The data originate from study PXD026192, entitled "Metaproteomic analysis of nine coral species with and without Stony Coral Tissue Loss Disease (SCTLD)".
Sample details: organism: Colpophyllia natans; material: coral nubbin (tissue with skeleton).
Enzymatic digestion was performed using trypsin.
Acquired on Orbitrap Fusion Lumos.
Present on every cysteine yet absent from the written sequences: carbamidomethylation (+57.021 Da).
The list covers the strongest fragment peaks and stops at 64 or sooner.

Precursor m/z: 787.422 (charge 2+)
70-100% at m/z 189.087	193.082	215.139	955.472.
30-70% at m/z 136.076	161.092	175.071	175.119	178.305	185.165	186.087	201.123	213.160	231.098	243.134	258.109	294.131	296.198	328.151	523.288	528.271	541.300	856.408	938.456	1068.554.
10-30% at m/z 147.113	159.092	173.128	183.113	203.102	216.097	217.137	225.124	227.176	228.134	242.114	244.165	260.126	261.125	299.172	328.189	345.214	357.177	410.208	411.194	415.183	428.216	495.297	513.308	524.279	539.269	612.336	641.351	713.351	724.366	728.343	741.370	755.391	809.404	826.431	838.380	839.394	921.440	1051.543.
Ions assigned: y2 = 193.082, y3 = 294.131, b2 = 243.134, b4 = 428.216, b5 = 541.300, b6 = 612.336, b7 = 741.370, b8 = 856.408, b9 = 955.472, b10 = 1068.554, y2-H2O = 175.071, b2-H2O = 225.124, b4-H2O = 410.208, b4-NH3 = 411.194, b5-H2O = 523.288, b5-NH3 = 524.279, b9-NH3 = 938.456, b10-NH3 = 1051.543, a2 = 215.139, a5 = 513.308, LAN internal = 299.172, DVI internal = 328.189, AEDV internal = 415.183
Candidate peptides:
  ELANIAEDVIIVTSS (prob. 0.99)
Formula: C68H116N16O26 | Calculated mass: 1572.8247 Da | Intensity explained: 40% | Bonds covered: 10 of 14 | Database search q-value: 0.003 | Peptide ends: one end was not made by the enzyme | Order not fixed by the main ion series: E1-L2, A3-N4, I11-V12